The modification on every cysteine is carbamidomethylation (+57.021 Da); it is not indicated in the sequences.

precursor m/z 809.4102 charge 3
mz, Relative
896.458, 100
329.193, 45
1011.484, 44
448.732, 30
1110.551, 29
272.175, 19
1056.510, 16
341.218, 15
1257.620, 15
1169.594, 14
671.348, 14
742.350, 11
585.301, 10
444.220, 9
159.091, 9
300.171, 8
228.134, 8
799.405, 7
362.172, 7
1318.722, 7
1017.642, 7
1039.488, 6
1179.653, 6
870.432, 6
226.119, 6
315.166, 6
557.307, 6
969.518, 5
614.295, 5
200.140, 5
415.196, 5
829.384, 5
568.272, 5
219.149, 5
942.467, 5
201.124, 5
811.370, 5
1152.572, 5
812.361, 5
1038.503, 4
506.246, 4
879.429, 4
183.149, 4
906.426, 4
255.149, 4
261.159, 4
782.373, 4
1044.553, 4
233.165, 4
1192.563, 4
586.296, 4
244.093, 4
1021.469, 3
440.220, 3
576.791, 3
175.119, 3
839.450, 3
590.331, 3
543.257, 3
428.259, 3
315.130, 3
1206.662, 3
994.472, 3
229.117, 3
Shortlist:
1. WIDQAQSLNLFVDPQNIDGPR, near certain
Modified residues: none | Elemental formula: C108H164N30O34 | Monoisotopic mass: 2425.2026 Da
Peak identities: {"imm. W": 159.091, "y1": 175.119, "int. LN-CO": 200.140, "int. SL": 201.124, "int. PQ": 226.119, "int. LN": 228.134, "int. ID": 229.117, "int. LF-CO": 233.165, "int. DQ": 244.093, "int. LF": 261.159, "y2": 272.175, "b2": 300.171, "int. DQA": 315.130, "int. SLN": 315.166, "y3": 329.193, "int. LNL": 341.218, "int. FVD": 362.172, "b3": 415.196, "y8-NH3(2+)": 440.220, "y4": 444.220, "y8(2+)": 448.732, "y9(2+)": 506.246, "b4": 543.257, "y5": 557.307, "int. PQNID": 568.272, "a5": 586.296, "b5": 614.295, "y6": 671.348, "b6": 742.350, "y7-NH3": 782.373, "y7": 799.405, "b7-H2O": 811.370, "b7-NH3": 812.361, "b7": 829.384, "y8-NH3": 879.429, "y8": 896.458, "b8": 942.467, "y9": 1011.484, "b9-H2O": 1038.503, "b9-NH3": 1039.488, "b9": 1056.510, "y10": 1110.551, "b10-NH3": 1152.572, "b10": 1169.594, "y11": 1257.620}

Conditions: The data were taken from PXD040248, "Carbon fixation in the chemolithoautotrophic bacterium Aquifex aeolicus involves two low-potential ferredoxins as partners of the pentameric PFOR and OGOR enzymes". Sample: Aquifex aeolicus. Sample details: strain: VF5; material: cells; medium: SME mineral medium with thiosulfate under H2/CO2; time: late exponential phase; extract: total protein extract (5% SDS), S-Trap digestion. Digest: trypsin. Instrument: Q Exactive, HCD.